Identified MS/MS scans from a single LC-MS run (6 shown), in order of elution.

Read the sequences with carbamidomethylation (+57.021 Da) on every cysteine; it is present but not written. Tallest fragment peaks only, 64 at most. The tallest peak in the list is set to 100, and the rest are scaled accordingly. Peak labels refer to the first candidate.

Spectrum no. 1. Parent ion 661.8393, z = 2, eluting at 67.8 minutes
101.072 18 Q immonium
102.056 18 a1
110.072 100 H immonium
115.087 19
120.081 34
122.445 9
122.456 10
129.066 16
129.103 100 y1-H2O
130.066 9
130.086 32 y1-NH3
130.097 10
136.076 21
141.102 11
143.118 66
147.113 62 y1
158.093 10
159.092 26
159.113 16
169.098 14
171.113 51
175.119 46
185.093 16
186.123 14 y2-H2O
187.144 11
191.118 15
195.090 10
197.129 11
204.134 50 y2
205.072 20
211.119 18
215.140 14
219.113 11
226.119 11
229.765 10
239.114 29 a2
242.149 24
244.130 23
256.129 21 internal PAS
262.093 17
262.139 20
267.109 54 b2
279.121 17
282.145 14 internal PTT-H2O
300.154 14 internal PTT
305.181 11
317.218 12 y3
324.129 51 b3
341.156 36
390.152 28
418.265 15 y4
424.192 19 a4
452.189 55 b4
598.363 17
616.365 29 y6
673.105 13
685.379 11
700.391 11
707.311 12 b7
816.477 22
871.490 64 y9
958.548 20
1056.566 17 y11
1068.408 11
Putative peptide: [+27.9949]-THGQPASPTTLGK (90%)
Formula: C56H91N17O20 | Bonds covered: 8 of 12 | Species: Bordetella bronchiseptica | Stretches of unproven order: T1-H2, P5-S7, P8-T9

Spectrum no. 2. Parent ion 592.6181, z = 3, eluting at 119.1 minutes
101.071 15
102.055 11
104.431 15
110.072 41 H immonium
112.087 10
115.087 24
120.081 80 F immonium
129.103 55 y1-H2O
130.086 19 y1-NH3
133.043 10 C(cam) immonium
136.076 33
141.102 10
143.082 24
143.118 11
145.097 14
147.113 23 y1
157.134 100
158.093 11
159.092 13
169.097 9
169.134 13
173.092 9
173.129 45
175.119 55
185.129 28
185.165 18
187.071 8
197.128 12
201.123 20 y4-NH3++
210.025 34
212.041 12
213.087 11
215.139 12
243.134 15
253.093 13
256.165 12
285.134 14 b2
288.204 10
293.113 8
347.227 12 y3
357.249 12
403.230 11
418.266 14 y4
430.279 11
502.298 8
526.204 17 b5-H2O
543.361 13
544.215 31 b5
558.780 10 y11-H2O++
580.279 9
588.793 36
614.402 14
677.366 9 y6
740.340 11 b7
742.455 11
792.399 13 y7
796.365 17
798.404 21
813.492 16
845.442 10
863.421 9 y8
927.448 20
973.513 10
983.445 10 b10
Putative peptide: FHDGSPVTAADCVASIK at M+1 (99%)
Formula: C76H119N21O26S | Bonds covered: 9 of 16 | Species: Bordetella bronchiseptica | Stretches of unproven order: F1-H2, D3-S5, P6-V7, T8-A9, C12-V13, S15-I16

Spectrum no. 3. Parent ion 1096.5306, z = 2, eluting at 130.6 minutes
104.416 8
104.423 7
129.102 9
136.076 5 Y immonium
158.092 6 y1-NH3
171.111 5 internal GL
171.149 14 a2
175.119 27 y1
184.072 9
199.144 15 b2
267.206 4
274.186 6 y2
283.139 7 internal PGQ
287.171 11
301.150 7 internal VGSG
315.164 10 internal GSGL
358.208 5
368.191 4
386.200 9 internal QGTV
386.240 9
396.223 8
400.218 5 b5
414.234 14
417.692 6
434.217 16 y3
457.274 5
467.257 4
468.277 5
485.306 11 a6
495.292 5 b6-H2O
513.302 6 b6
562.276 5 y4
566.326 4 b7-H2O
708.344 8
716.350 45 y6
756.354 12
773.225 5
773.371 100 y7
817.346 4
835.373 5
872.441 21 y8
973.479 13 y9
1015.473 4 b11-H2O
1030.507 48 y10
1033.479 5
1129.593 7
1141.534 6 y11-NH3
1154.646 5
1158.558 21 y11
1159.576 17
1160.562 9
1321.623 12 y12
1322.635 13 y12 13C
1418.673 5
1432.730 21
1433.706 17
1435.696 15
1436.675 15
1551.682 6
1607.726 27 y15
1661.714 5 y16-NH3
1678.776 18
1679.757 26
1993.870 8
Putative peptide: VVGSGLAGDNYQGTVGPGQCVR at M+1 (95%) / VVGSGLAGDN[+0.9840]YQGTVGPGQCVR (5%)
Formula: C91H147N29O32S | Bonds covered: 15 of 21 | Species: Bordetella bronchiseptica | Stretches of unproven order: G3-G5, G8-N10, P17-G18

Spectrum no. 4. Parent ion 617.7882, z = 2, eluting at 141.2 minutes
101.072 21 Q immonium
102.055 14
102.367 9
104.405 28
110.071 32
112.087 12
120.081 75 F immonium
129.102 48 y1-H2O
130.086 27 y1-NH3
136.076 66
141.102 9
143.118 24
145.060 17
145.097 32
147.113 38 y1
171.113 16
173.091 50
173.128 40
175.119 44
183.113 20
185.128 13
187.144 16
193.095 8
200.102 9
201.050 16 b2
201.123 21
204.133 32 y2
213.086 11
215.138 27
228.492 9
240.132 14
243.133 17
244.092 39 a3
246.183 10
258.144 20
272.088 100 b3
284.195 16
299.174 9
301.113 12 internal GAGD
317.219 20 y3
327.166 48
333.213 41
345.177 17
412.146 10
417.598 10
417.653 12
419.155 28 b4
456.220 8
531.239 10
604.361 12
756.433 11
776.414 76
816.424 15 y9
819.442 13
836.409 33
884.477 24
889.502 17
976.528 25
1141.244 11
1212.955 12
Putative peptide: [+27.9949]-GDAFAQGAGDIGK (85%)
Formula: C52H79N15O20 | Bonds covered: 6 of 12 | Species: Bordetella bronchiseptica | Stretches of unproven order: G1-D2, A5-D10

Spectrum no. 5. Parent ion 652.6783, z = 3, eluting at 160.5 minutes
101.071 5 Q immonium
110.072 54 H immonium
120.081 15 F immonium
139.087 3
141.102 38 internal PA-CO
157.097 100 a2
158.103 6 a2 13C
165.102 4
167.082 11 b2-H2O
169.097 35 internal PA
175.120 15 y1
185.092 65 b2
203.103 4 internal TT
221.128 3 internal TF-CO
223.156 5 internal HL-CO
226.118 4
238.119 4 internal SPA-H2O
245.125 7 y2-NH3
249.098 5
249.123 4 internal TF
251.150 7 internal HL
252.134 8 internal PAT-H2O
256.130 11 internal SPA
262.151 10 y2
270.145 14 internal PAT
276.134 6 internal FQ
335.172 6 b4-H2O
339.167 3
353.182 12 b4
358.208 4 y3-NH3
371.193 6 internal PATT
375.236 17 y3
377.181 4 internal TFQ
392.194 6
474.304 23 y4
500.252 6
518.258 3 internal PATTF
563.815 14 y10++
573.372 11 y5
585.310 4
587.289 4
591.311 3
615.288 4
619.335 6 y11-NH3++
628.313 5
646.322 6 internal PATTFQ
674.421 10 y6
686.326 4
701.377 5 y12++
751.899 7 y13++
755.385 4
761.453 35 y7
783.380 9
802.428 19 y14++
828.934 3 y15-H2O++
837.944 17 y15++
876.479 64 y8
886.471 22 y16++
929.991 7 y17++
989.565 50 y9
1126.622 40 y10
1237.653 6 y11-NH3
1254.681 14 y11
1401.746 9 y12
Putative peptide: PSPATTFQHLDSTVVLSR (99%)
Formula: C86H138N24O28 | Bonds covered: 17 of 17 | Species: Bordetella bronchiseptica | Stretches of unproven order: none

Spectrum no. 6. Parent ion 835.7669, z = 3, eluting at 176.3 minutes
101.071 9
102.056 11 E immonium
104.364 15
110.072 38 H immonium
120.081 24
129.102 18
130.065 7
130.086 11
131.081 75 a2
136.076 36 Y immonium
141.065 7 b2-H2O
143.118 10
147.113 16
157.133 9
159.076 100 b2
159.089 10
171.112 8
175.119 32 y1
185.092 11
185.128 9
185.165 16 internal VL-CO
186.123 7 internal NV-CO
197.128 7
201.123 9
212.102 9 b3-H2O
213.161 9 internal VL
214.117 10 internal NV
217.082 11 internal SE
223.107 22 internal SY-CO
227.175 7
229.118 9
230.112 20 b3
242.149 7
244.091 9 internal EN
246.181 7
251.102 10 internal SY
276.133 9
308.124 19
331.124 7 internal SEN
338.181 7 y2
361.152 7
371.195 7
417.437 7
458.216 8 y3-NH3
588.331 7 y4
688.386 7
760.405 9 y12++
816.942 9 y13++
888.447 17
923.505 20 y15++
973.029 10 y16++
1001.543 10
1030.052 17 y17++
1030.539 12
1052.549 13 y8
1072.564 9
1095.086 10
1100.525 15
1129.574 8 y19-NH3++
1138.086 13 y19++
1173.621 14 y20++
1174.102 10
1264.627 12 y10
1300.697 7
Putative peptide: SAASENVNVLVRPDSYLTLHYR at M+1 (98%)
Formula: C110H174N32O35 | Bonds covered: 12 of 21 | Species: Bordetella bronchiseptica | Stretches of unproven order: S1-A2, S4-E5, N8-V9, V11-R12, P13-D14, S15-T18, L19-H20

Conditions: Derived from Bordetella bronchiseptica. Recorded for this sample: material: cells; medium: Stainer-Scholte medium. Protein cleavage by trypsin. Mass spectrometer used: Q Exactive.